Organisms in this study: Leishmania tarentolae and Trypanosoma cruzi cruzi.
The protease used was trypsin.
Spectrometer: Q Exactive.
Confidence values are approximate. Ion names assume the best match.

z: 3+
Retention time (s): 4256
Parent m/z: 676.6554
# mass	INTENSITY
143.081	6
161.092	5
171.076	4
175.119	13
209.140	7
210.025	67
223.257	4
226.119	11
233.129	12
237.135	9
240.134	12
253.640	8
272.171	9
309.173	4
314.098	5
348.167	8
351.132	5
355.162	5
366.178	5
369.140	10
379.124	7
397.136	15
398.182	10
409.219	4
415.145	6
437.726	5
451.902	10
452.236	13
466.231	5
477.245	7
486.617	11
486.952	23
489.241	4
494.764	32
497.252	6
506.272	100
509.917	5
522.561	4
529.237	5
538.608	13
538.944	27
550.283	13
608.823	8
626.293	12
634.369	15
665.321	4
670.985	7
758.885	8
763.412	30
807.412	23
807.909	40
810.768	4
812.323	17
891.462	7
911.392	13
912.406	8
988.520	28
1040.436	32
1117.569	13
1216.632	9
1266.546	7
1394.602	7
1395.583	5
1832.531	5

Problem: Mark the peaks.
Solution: y1 (175.119), y3 (409.219), y4 (506.272), y4++ (253.640), y5 (634.369), y6 (763.412), y7 (891.462), y8 (988.520), y8++ (494.764), y9 (1117.569), y10 (1216.632), y10++ (608.823), y12++ (758.885), y13++ (807.412), b3 (314.098), b4 (415.145), b7 (812.323), b8 (911.392), b9 (1040.436), b12 (1394.602), y4-NH3 (489.241), y5-NH3++ (309.173), y7-NH3++ (437.726), y9-H2O++ (550.283), b4-H2O (397.136), precursor-NH3+++ (670.985), internal HV-CO (209.140), internal PQ (226.119), internal HV (237.135), internal HVE-H2O (348.167), internal EPQ (355.162), internal HVE (366.178), internal PYH (398.182), internal PYHV (497.252), internal PYHVE (626.293), y13++ isotope (807.909)

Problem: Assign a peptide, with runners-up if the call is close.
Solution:
1. (-17.03)-QDSTPYHVEPQEKPAYR (prob. 0.99)

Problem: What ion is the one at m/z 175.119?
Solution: The ion at m/z 175.119 is y1, corresponding to the last residue (R), charge 1+.

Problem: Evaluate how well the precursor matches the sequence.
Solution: Expected m/z 676.6534; deviation +2.9 ppm.